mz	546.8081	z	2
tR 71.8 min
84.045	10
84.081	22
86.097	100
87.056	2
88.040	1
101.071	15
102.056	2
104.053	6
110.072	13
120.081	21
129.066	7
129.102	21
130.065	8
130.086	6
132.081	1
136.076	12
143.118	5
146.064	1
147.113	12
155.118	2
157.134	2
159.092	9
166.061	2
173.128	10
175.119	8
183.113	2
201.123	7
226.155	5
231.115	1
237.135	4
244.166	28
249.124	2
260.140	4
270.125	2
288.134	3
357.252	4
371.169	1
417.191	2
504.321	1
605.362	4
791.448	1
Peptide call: LSTWTFLPK
Estimated probability: 70%
Other possibilities: ISTWTFLPK [25%]
The I/L forms fit the peaks equally well.
Observed mass: 1091.602 Da
Fragment assignments (first sequence):
84.045	10 [unassigned]
84.081	22 [imm(K-NH3)]
86.097	100 [imm(L/I)]
87.056	2 [unassigned]
88.040	1 [unassigned]
101.071	15 [unassigned]
102.056	2 [unassigned]
104.053	6 [unassigned]
110.072	13 [unassigned]
120.081	21 [imm(F)]
129.066	7 [unassigned]
129.102	21 [y1-H2O]
130.065	8 [unassigned]
130.086	6 [y1-NH3]
132.081	1 [unassigned]
136.076	12 [unassigned]
143.118	5 [unassigned]
146.064	1 [unassigned]
147.113	12 [y1]
155.118	2 [unassigned]
157.134	2 [unassigned]
159.092	9 [imm(W)]
166.061	2 [unassigned]
173.128	10 [a2]
175.119	8 [unassigned]
183.113	2 [b2-H2O]
201.123	7 [b2]
226.155	5 [y2-H2O]
231.115	1 [internal-TF-H2O]
237.135	4 [unassigned]
244.166	28 [y2]
249.124	2 [internal-TF]
260.140	4 [internal-TW-CO]
270.125	2 [internal-TW-H2O]
288.134	3 [internal-TW]
357.252	4 [y3]
371.169	1 [unassigned]
417.191	2 [unassigned]
504.321	1 [y4]
605.362	4 [y5]
791.448	1 [y6]

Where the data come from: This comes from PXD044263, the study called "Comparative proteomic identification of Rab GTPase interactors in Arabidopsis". The origin of the sample is Arabidopsis thaliana. Digested with trypsin. Instrument = Q Exactive.